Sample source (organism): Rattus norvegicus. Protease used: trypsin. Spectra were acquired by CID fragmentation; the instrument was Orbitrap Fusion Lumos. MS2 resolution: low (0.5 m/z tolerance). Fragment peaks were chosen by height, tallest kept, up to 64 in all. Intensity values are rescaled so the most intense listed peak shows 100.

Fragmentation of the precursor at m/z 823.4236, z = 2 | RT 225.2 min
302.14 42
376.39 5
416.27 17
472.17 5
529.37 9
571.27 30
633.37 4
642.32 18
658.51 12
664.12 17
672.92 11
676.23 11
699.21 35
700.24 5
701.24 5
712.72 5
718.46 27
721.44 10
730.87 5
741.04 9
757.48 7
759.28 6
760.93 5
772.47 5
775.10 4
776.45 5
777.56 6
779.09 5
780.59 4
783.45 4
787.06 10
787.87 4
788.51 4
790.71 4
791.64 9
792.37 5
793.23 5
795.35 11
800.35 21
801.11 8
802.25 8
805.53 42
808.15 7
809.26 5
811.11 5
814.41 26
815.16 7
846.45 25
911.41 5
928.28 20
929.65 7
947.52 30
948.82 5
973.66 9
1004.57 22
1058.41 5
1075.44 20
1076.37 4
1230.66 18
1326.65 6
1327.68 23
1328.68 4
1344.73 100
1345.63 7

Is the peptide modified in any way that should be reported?
Yes, it carries a TMT 6/10/11-plex tag on the N-terminus.

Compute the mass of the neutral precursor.
1644.833 Da, the result of (m/z minus 1.00728) times 2.

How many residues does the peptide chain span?
Number of residues: 12.

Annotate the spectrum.
302.14	y2
416.27	y3
472.17	b2
571.27	b3
642.32	y5
699.21	y6
700.24	y6+i
718.46	b4
800.35	y7
814.41	precursor-H2O(2+)
846.45	b5
911.41	y8-NH3
928.28	y8
929.65	b6-H2O
947.52	b6
1004.57	b7
1058.41	y9-NH3
1075.44	y9
1076.37	y9+i
1230.66	b9
1326.65	b10-H2O
1327.68	b10-NH3
1328.68	b10-NH3+i
1344.73	b10
1345.63	b10+i

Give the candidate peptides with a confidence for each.
[TMT6plex]-ELVFQTGPENPW, 99%

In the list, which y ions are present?
y2, y3, y5, y6, y7, y8 and y9.

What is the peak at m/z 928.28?
Peak m/z 928.28 -> y8: the last 8 residues (QTGPENPW), charge 1+.

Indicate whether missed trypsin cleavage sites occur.
None present.